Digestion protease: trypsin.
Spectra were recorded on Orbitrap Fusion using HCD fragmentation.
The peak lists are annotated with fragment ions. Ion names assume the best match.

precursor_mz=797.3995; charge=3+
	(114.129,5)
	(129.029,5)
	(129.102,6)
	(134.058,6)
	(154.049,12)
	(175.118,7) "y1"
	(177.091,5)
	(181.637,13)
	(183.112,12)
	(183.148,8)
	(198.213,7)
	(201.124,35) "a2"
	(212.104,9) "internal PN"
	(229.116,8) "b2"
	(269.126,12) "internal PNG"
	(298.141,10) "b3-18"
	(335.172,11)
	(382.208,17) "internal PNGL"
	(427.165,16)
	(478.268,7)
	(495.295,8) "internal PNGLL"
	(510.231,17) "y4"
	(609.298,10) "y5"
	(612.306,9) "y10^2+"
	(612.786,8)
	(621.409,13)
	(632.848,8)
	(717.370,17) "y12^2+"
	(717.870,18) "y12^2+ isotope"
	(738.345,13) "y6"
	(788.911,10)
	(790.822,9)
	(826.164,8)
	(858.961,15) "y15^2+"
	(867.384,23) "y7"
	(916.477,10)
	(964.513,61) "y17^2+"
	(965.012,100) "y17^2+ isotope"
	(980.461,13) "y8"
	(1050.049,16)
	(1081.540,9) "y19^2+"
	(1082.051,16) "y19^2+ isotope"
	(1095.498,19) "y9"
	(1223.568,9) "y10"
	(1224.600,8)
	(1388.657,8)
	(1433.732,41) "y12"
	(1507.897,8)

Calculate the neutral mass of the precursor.
2389.177 Da; that is (m/z − 1.00728) times 3.

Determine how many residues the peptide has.
It has 21 residues.

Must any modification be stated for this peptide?
Yes. What should be reported: oxidation on M4.

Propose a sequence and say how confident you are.
EVSM[Oxidation]PNGLLPLKDIEEVGYDR
Probability: 0.99

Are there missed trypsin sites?
Missed cleavage count: 1; located after K12.